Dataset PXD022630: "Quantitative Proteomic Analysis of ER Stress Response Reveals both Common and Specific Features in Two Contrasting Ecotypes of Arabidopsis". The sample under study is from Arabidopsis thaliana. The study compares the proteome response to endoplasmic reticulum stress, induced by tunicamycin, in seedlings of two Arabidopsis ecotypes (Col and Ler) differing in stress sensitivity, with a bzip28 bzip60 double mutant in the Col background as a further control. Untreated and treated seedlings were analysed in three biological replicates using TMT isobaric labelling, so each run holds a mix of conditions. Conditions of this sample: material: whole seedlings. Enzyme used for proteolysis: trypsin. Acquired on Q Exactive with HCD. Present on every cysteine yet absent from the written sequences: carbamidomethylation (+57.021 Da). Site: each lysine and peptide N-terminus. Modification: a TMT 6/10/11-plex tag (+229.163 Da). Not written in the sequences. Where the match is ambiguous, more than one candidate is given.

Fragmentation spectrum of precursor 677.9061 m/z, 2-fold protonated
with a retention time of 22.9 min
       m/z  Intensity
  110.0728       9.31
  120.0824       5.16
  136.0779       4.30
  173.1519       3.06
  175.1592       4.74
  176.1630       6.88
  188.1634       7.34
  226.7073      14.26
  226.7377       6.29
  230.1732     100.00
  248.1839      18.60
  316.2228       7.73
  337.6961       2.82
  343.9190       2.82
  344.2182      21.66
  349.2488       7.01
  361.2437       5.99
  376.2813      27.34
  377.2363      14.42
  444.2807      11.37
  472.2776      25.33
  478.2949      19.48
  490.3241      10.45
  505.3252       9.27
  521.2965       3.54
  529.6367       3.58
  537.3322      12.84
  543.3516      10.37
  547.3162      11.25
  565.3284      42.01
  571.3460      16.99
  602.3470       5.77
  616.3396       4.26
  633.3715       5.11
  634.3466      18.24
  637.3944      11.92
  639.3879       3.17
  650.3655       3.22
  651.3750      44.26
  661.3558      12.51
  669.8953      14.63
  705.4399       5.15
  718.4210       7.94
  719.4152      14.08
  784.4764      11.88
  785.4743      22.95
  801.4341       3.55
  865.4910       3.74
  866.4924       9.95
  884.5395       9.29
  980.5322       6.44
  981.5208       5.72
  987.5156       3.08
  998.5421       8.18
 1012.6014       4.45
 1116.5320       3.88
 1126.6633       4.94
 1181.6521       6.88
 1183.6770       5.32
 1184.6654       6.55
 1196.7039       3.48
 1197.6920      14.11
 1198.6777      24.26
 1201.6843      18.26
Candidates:
1. NQVFFNK	0.99
Modified residues: only the fixed ones
Molecular formula: C58[13C]8H101N13[15N]2O15
Mass error: +12.2 ppm
Share of listed intensity explained: 35%
Bond coverage: 6 of 6
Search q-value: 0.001
Order not shown by the fragments: none
Assignments: y1 at 376.2813 | y2 at 490.3241 | y3 at 637.3944 | y4 at 784.4764 | b1 at 344.2182 | b2 at 472.2776 | b3 at 571.3460 | b4 at 718.4210 | b5 at 865.4910 | a1 at 316.2228 | a2 at 444.2807 | a3 at 543.3516 | immonium F at 120.0824 | intact tag at 230.1732